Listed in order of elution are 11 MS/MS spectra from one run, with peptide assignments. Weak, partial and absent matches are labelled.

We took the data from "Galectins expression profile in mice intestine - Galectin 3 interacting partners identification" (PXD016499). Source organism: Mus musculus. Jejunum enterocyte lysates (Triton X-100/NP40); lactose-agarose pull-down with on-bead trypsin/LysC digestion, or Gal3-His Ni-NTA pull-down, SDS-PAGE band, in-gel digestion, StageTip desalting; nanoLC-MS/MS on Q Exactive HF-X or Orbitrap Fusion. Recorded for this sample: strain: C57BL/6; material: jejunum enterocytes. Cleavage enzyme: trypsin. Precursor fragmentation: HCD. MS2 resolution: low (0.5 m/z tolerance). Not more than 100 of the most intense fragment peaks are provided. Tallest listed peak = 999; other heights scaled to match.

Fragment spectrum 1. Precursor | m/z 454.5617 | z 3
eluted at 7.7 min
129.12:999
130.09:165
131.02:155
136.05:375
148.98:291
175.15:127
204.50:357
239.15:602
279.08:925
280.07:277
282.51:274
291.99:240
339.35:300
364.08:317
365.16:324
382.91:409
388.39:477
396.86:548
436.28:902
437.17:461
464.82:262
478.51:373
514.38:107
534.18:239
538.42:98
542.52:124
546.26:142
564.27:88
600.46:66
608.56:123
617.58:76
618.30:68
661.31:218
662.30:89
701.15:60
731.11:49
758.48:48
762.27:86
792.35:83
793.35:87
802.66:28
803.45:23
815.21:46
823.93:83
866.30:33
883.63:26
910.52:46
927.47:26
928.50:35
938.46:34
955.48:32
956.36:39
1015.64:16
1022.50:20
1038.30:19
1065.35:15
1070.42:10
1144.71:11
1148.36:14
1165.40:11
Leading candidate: no confident match

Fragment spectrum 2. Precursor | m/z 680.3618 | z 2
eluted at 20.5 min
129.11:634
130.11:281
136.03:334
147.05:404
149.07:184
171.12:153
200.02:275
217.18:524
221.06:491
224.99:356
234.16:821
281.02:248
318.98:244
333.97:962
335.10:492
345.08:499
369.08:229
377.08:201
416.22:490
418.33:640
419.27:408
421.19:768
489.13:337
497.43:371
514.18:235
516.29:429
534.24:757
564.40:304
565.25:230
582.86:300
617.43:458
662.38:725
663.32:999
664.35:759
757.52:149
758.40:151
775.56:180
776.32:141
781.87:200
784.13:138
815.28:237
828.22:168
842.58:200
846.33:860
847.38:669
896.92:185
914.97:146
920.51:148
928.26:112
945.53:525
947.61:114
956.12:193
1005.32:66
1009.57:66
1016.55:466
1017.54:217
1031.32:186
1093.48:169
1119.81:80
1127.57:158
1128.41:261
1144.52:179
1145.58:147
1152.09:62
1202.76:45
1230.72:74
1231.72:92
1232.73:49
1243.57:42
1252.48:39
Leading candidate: QSLWDLGARWK, 80% or anything else, 20%
Assignments: 129.11 = y1-H2O, 617.43 = y5, 516.29 = y8++, 147.05 = y1, 489.13 = y3, 514.18 = b9++, 1031.32 = y8, 1144.52 = y9, 1127.57 = y9-NH3, 1145.58 = y9 isotope, 1231.72 = y10, 1009.57 = b9-H2O, 1232.73 = y10 isotope

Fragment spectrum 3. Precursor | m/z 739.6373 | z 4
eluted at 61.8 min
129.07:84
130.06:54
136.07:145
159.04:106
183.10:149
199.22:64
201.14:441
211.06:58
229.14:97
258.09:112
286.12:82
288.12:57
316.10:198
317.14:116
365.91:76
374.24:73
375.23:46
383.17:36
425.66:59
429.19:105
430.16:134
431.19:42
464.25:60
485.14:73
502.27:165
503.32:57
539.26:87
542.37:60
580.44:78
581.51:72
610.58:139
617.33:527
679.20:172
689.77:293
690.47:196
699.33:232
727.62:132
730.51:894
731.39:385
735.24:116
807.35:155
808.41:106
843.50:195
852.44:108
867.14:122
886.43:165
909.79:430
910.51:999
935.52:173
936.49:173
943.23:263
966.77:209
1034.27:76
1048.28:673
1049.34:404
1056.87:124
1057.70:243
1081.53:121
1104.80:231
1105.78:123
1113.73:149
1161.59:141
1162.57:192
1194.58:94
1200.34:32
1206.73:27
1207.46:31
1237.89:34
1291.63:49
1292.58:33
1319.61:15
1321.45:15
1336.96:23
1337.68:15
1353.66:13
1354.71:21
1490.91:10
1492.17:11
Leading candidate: EVATRPLTQDLLKHEDCYILDQGGLK, 90%
Assignments: 730.51 = y7, 1048.28 = b18-H2O++, 617.33 = y6, 201.14 = a2, 909.79 = y24+++, 731.39 = y7 isotope, 943.23 = y25+++, 1104.80 = b19-H2O++, 966.77 = b17-H2O++, 843.50 = y8, 502.27 = y5, 886.43 = y23+++, 1113.73 = b19++, 136.07 = imm(Y), 1161.59 = b20-NH3++ or b20-H2O++, 1056.87 = b18++, 735.24 = p-H2O++++, 159.04 = y3++, 229.14 = b2, 539.26 = b5-H2O, 129.07 = y1-H2O, 365.91 = y7++, 485.14 = y5-NH3, 374.24 = y4, 211.06 = b2-H2O, 503.32 = y5 isotope, 1291.63 = b22++, 383.17 = b4-H2O, 1200.34 = y21++, 1337.68 = b12, 1353.66 = y12

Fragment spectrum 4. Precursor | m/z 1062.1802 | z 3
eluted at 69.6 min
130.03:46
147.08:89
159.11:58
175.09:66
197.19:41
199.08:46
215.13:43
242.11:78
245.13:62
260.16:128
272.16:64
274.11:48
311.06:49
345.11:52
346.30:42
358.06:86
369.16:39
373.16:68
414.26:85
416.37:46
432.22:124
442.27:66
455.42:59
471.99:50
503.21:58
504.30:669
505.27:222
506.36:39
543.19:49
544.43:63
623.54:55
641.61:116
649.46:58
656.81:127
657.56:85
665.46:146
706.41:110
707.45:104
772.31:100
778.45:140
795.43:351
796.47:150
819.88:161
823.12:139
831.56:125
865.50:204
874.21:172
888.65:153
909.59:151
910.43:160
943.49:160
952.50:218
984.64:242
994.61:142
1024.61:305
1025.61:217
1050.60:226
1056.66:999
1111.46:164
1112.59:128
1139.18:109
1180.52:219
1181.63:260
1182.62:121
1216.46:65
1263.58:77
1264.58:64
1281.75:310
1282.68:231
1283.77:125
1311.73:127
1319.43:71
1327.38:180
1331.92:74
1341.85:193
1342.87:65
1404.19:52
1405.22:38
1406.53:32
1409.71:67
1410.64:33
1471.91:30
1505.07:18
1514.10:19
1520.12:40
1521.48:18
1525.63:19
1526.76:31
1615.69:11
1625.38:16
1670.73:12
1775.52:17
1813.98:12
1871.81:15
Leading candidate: no reliable match

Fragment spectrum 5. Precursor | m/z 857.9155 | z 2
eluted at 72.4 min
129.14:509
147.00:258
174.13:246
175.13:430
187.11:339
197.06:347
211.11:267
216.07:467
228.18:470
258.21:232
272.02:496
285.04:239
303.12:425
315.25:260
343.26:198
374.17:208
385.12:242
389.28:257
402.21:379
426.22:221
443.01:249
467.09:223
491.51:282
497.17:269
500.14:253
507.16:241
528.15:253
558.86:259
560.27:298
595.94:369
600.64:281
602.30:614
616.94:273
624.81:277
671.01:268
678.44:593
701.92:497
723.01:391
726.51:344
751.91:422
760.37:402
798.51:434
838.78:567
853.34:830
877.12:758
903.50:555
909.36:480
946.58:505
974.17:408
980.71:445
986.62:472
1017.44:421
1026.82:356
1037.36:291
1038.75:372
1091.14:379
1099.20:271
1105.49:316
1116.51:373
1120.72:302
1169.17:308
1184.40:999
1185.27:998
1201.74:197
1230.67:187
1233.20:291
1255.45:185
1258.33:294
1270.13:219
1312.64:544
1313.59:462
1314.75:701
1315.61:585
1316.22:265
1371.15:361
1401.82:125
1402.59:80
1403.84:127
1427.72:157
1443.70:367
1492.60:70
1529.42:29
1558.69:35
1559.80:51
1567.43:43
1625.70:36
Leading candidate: unassigned

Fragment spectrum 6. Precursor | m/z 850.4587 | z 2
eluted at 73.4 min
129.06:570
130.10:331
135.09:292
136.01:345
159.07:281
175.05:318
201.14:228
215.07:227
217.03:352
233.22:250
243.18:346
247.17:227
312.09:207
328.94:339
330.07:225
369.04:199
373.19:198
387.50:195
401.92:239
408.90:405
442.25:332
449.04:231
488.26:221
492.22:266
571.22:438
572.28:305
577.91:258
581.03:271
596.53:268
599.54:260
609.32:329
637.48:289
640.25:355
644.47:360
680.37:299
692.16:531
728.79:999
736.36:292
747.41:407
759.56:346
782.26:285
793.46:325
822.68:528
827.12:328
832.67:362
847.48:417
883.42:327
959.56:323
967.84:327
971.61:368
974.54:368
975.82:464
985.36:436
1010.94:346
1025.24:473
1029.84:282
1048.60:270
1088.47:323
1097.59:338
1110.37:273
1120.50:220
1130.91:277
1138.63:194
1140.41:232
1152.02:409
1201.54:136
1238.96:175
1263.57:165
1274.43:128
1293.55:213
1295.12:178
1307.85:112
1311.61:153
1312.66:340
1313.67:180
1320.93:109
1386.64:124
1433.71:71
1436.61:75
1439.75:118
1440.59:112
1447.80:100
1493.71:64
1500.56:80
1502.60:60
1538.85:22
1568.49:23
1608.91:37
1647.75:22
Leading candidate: MGNVPLLREVGKCQR, 55% or anything else, 45%
Assignments: 1088.47 = y9, 175.05 = y1, 488.26 = y8++, 1138.63 = a11, 1201.54 = y10, 1493.71 = y13-H2O

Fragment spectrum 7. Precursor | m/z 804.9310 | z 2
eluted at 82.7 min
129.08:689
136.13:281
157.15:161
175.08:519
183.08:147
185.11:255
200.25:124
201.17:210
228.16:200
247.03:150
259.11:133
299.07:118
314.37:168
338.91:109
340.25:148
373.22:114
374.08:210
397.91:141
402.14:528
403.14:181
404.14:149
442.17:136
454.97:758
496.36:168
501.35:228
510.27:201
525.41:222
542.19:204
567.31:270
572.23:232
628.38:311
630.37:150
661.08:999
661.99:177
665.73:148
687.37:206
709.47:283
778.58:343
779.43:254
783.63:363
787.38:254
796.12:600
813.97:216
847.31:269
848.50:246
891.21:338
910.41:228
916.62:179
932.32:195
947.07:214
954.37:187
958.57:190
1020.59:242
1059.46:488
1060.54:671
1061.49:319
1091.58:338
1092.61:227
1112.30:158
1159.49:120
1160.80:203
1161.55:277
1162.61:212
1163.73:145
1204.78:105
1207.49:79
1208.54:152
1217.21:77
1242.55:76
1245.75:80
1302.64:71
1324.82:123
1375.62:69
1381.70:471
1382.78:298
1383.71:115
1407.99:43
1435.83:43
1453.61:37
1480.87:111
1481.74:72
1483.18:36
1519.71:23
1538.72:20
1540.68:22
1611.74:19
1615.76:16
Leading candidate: no reliable match

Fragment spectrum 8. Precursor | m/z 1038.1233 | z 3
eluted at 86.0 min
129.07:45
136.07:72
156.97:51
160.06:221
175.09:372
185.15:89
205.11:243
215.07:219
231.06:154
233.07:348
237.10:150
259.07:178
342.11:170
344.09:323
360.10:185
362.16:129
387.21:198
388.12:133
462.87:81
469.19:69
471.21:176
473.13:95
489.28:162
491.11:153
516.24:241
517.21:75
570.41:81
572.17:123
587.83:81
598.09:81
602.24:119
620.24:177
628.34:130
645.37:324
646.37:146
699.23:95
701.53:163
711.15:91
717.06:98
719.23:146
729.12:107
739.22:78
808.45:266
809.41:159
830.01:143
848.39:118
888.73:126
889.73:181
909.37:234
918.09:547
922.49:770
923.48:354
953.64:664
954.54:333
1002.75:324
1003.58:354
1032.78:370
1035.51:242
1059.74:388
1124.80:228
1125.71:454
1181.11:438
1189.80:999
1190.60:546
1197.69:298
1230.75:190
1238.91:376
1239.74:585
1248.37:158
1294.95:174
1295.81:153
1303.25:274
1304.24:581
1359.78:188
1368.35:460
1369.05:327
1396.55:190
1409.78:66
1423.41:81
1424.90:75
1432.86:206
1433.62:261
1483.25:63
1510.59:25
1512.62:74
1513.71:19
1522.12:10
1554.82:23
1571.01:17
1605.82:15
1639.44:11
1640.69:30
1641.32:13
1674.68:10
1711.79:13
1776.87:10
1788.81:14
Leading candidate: MTEEEVEM[+15.9949]LVAGHEDSNGCINYEELVR, 90%
Assignments: 922.49 = y7, 953.64 = y17++, 918.09 = y16++, 1059.74 = y19++, 175.09 = y1, 923.48 = y7 isotope, 233.07 = b2, 645.37 = y5, 1002.75 = y18++, 344.09 = b3-H2O, 1197.69 = y21++, 808.45 = y6, 205.11 = a2, 1035.51 = y8, 516.24 = y4, 215.07 = b2-H2O, 387.21 = y3, 1396.55 = y12, 889.73 = y15++, 620.24 = b5, 809.41 = y6 isotope, 491.11 = b4, 719.23 = b6, 646.37 = y5 isotope, 628.34 = y5-NH3, 362.16 = b3, 602.24 = b5-H2O, 848.39 = b7, 473.13 = b4-H2O, 517.21 = y4 isotope, 136.07 = imm(Y), 156.97 = y1-H2O, 1640.69 = y14

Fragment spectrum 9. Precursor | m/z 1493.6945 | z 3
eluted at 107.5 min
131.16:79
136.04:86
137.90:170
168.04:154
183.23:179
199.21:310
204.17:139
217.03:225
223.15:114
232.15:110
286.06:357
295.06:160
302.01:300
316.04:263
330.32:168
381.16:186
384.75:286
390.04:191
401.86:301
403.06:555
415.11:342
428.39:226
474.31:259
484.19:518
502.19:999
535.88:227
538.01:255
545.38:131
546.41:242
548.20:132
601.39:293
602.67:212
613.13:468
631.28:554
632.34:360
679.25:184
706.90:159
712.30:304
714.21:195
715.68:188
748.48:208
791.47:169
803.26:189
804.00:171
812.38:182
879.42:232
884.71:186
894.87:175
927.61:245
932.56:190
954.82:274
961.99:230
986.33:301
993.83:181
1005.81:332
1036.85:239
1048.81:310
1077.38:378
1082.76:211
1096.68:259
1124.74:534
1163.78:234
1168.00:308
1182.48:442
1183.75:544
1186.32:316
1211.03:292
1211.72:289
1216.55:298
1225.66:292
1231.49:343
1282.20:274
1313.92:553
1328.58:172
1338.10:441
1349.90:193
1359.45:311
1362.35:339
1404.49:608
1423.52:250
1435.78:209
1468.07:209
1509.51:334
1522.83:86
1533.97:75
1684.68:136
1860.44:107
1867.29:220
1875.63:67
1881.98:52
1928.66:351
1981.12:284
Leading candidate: unassigned

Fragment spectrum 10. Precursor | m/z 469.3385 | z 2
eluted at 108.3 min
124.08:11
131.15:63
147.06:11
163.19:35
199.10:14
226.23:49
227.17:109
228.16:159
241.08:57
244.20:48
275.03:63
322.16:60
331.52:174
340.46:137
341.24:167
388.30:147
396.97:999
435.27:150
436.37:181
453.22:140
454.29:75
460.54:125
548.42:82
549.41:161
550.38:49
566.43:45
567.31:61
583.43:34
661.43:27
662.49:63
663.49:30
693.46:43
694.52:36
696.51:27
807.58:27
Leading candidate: no confident match

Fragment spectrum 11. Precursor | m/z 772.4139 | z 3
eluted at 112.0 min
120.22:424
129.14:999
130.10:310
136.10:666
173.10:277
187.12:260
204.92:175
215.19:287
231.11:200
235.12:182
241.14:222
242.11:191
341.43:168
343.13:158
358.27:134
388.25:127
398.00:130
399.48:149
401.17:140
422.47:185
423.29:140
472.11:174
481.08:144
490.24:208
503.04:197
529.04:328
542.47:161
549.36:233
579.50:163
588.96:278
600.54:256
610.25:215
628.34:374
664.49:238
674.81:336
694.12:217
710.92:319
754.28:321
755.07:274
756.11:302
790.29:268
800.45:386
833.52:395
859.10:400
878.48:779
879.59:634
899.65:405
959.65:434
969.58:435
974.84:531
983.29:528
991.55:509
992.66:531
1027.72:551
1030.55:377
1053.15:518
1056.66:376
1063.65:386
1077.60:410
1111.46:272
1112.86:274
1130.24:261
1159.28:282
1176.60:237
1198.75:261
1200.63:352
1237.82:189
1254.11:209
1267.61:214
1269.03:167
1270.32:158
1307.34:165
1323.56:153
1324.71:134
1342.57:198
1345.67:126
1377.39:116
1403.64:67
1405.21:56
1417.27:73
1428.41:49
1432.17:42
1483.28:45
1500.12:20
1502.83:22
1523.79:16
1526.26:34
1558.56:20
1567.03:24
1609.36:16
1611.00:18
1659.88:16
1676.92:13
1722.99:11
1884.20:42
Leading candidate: unassigned